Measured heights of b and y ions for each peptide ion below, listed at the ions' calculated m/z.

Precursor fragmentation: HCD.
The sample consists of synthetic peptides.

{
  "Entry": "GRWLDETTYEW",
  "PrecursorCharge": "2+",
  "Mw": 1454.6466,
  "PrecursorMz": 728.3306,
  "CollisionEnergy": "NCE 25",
  "peak_list": [[205.097,0.64,"y1"],[214.130,0.02,"b2"],[334.140,0.20,"y2"],[400.209,0.01,"b3"],[480.233,0.03,"b8(2+)"],[497.203,0.07,"y3"],[513.293,0.08,"b4"],[561.764,0.08,"b9(2+)"],[598.251,0.03,"y4"],[626.286,0.14,"b10(2+)"],[628.320,0.11,"b5"],[699.298,0.02,"y5"],[757.363,0.14,"b6"],[828.341,0.01,"y6"],[858.410,0.17,"b7"],[959.458,0.44,"b8"],[1122.521,0.70,"b9"],[1251.564,1.00,"b10"]]
}

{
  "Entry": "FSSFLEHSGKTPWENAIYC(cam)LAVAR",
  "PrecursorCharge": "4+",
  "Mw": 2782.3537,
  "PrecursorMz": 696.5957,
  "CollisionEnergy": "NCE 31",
  "peak_list": [[175.119,0.13,"y1"],[208.634,0.01,"y4(2+)"],[235.108,0.27,"b2"],[246.156,0.15,"y2"],[265.176,0.02,"y5(2+)"],[322.140,0.03,"b3"],[345.224,0.29,"y3"],[416.262,0.90,"y4"],[426.723,0.16,"y7(2+)"],[469.208,0.02,"b4"],[483.266,0.02,"y8(2+)"],[529.346,0.66,"y5"],[545.260,0.02,"b14(3+)"],[575.805,0.01,"y10(2+)"],[582.292,0.02,"b5"],[583.274,0.06,"b15(3+)"],[606.953,0.09,"b16(3+)"],[611.299,0.02,"b11(2+)"],[644.648,0.01,"b17(3+)"],[659.825,0.01,"b12(2+)"],[689.376,0.71,"y6"],[691.683,0.02,"y18(3+)"],[711.335,0.05,"b6"],[752.865,0.01,"b13(2+)"],[772.392,0.02,"y20(3+)"],[817.386,0.05,"b14(2+)"],[821.414,0.03,"y21(3+)"],[832.417,0.02,"y14(2+)"],[848.394,0.04,"b7"],[850.425,0.06,"y22(3+)"],[852.440,1.00,"y7"],[870.421,0.02,"b23(3+)"],[874.407,0.10,"b15(2+)"],[879.436,0.09,"y23(3+)"],[909.926,0.32,"b16(2+)"],[935.426,0.03,"b8"],[965.524,0.14,"y8"],[966.468,0.19,"b17(2+)"],[968.491,0.02,"y17(2+)"],[992.447,0.02,"b9"],[1036.561,0.04,"y9"],[1037.020,0.02,"y18(2+)"],[1048.000,0.04,"b18(2+)"],[1120.542,0.02,"b10"],[1128.015,0.03,"b19(2+)"],[1150.604,0.03,"y10"],[1221.590,0.03,"b11"],[1279.646,0.01,"y11"]]
}

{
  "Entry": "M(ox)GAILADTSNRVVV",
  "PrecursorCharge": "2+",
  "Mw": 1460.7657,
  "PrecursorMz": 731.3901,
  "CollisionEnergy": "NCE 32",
  "peak_list": [[118.086,0.01,"y1"],[205.064,0.72,"b2"],[217.155,0.03,"y2"],[276.101,1.00,"b3"],[389.185,0.41,"b4"],[472.324,0.02,"y4"],[502.269,0.09,"b5"],[573.307,0.03,"b6"],[573.782,0.07,"b11(2+)"],[586.367,0.03,"y5"],[623.316,0.03,"b12(2+)"],[629.362,0.01,"y12(2+)"],[672.851,0.01,"b13(2+)"],[673.399,0.06,"y6"],[688.333,0.02,"b7"],[774.447,0.28,"y7"],[789.381,0.01,"b8"],[889.474,0.32,"y8"],[960.511,0.66,"y9"],[1073.595,0.63,"y10"],[1146.557,0.01,"b11"],[1186.679,0.28,"y11"],[1245.626,0.01,"b12"],[1257.716,0.04,"y12"],[1314.738,0.03,"y13"]]
}

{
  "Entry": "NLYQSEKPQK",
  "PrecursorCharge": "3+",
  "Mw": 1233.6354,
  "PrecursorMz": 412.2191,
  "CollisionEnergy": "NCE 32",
  "peak_list": [[138.089,0.05,"y2(2+)"],[147.113,0.21,"y1"],[186.616,0.06,"y3(2+)"],[228.134,0.09,"b2"],[250.663,0.02,"y4(2+)"],[275.171,0.07,"y2"],[315.184,0.01,"y5(2+)"],[358.701,0.28,"y6(2+)"],[372.224,1.00,"y3"],[391.198,0.02,"b3"],[422.730,0.19,"y7(2+)"],[500.319,0.24,"y4"],[504.261,0.24,"y8(2+)"],[560.803,0.03,"y9(2+)"],[629.362,0.09,"y5"],[716.394,0.58,"y6"],[844.452,0.10,"y7"],[1007.516,0.01,"y8"]]
}

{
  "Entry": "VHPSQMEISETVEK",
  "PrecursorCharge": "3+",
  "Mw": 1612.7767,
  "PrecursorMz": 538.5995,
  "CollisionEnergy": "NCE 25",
  "peak_list": [[147.113,0.09,"y1"],[237.135,0.11,"b2"],[275.143,0.02,"b5(2+)"],[276.155,0.04,"y2"],[340.663,0.02,"b6(2+)"],[346.677,0.08,"y6(2+)"],[403.219,0.11,"y7(2+)"],[405.184,0.28,"b7(2+)"],[461.726,0.06,"b8(2+)"],[476.271,0.13,"y4"],[505.242,0.03,"b9(2+)"],[533.260,0.11,"y9(2+)"],[549.278,0.36,"b5"],[605.314,0.18,"y5"],[620.287,0.02,"b11(2+)"],[680.318,0.34,"b6"],[689.332,0.07,"y12(2+)"],[692.346,1.00,"y6"],[805.430,0.74,"y7"],[809.361,0.62,"b7"],[922.445,0.09,"b8"],[934.473,0.20,"y8"],[1065.513,0.03,"y9"]]
}

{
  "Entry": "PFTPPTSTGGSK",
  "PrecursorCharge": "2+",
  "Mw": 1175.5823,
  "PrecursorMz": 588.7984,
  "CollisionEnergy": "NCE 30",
  "peak_list": [[147.113,0.02,"y1"],[245.128,0.56,"b2"],[291.166,0.02,"y3"],[346.176,0.34,"b3"],[348.188,0.01,"y4"],[367.688,0.05,"y8(2+)"],[416.214,0.37,"y9(2+)"],[466.738,0.04,"y10(2+)"],[536.267,0.03,"y6"],[637.315,0.05,"y7"],[734.368,0.33,"y8"],[831.421,1.00,"y9"],[932.468,0.40,"y10"],[1079.537,0.09,"y11"]]
}

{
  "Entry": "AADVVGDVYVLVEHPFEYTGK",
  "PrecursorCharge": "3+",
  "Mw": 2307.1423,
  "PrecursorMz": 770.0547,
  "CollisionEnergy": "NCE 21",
  "peak_list": [[143.081,0.10,"b2"],[204.134,0.01,"y2"],[258.108,0.25,"b3"],[305.182,0.01,"y3"],[357.177,0.33,"b4"],[456.245,0.21,"b5"],[468.245,0.01,"y4"],[489.738,0.01,"y8(2+)"],[513.267,0.02,"b6"],[603.793,0.01,"y10(2+)"],[628.294,0.01,"b7"],[660.335,0.02,"y11(2+)"],[709.869,0.02,"y12(2+)"],[727.362,0.01,"b8"],[791.401,0.08,"y13(2+)"],[840.935,0.04,"y14(2+)"],[890.425,0.01,"b9"],[898.449,0.10,"y15(2+)"],[926.959,1.00,"y16(2+)"],[976.494,0.82,"y17(2+)"],[978.468,0.02,"y8"],[989.494,0.01,"b10"],[1026.028,0.11,"y18(2+)"],[1083.541,0.21,"y19(2+)"],[1107.510,0.02,"y9"],[1119.060,0.01,"y20(2+)"],[1206.579,0.01,"y10"],[1319.663,0.01,"y11"],[1418.731,0.01,"y12"]]
}

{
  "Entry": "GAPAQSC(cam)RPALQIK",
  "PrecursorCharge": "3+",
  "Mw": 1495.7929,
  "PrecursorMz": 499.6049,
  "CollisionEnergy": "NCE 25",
  "peak_list": [[129.066,0.12,"b2"],[147.113,0.04,"y1"],[226.119,0.02,"b3"],[260.197,0.02,"y2"],[297.156,0.04,"b4"],[335.218,0.01,"y6(2+)"],[388.255,0.01,"y3"],[413.269,0.01,"y7(2+)"],[425.214,0.01,"b5"],[493.284,0.02,"y8(2+)"],[501.340,0.01,"y4"],[536.800,0.15,"y9(2+)"],[555.280,0.09,"b11(2+)"],[600.830,0.39,"y10(2+)"],[619.309,0.01,"b12(2+)"],[636.348,0.43,"y11(2+)"],[669.429,0.03,"y6"],[684.874,1.00,"y12(2+)"],[1072.593,0.01,"y9"],[1109.552,0.01,"b11"]]
}

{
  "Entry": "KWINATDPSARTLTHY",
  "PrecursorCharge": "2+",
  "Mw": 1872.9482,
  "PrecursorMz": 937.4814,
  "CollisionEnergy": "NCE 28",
  "peak_list": [[315.182,0.07,"b2"],[319.140,0.26,"y2"],[420.188,0.09,"y3"],[428.266,0.18,"b3"],[533.272,0.01,"y4"],[542.309,0.03,"b4"],[613.346,0.09,"b5"],[634.320,0.02,"y5"],[714.393,0.05,"b6"],[723.852,0.03,"y13(2+)"],[727.891,0.02,"b13(2+)"],[778.415,0.03,"b14(2+)"],[780.394,0.18,"y14(2+)"],[790.421,0.04,"y6"],[829.420,0.64,"b7"],[846.944,0.33,"b15(2+)"],[861.458,0.02,"y7"],[873.434,0.21,"y15(2+)"],[1045.542,1.00,"y9"],[1160.569,0.12,"y10"],[1261.617,0.12,"y11"],[1332.654,0.06,"y12"],[1446.697,0.10,"y13"],[1559.781,0.02,"y14"]]
}

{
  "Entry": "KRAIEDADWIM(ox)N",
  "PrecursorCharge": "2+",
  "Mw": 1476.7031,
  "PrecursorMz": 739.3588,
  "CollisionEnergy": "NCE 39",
  "peak_list": [[133.061,0.11,"y1"],[280.096,0.62,"y2"],[285.203,0.06,"b2"],[356.240,0.03,"b3"],[357.201,0.02,"b6(2+)"],[392.719,0.03,"b7(2+)"],[393.180,0.05,"y3"],[450.233,0.18,"b8(2+)"],[469.325,0.05,"b4"],[543.272,0.09,"b9(2+)"],[598.367,0.11,"b5"],[599.814,0.02,"b10(2+)"],[713.394,0.33,"b6"],[784.431,0.06,"b7"],[899.458,1.00,"b8"],[1085.537,0.21,"b9"],[1198.621,0.04,"b10"]]
}

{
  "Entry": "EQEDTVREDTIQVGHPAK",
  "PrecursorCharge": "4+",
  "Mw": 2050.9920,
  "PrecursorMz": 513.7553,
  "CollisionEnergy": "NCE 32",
  "peak_list": [[147.113,0.23,"y1"],[218.150,0.09,"y2"],[226.634,0.02,"y4(2+)"],[255.145,0.09,"y5(2+)"],[258.108,0.09,"b2"],[304.679,0.10,"y6(2+)"],[315.203,1.00,"y3"],[368.709,0.09,"y7(2+)"],[425.251,0.03,"y8(2+)"],[450.909,0.10,"y12(3+)"],[452.262,0.08,"y4"],[483.932,0.04,"y13(3+)"],[509.283,0.82,"y5"],[517.614,0.05,"y14(3+)"],[555.957,0.08,"y15(3+)"],[598.971,0.09,"y16(3+)"],[608.352,0.93,"y6"],[675.860,0.03,"y12(2+)"],[725.394,0.02,"y13(2+)"],[736.410,0.67,"y7"],[775.918,0.11,"y14(2+)"],[833.431,0.03,"y15(2+)"],[849.494,0.07,"y8"],[1203.512,0.06,"b10"]]
}

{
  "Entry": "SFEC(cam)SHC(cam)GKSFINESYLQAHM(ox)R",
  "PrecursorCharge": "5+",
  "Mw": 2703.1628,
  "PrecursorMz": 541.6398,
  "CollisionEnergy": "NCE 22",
  "peak_list": [[175.119,0.06,"y1"],[235.108,1.00,"b2"],[265.629,0.06,"y4(2+)"],[329.658,0.06,"y5(2+)"],[364.150,0.06,"b3"],[386.200,0.11,"y6(2+)"],[422.196,0.03,"y10(3+)"],[459.213,0.13,"y3"],[467.732,0.20,"y7(2+)"],[511.248,0.57,"y8(2+)"],[518.887,0.09,"b13(3+)"],[530.250,0.30,"y4"],[561.901,0.09,"b14(3+)"],[575.769,0.23,"y9(2+)"],[632.791,0.28,"y10(2+)"],[652.973,0.15,"y16(3+)"],[658.309,0.16,"y5"],[727.670,0.15,"y18(3+)"],[762.867,0.10,"y12(2+)"],[777.827,0.08,"b13(2+)"],[842.348,0.07,"b14(2+)"]]
}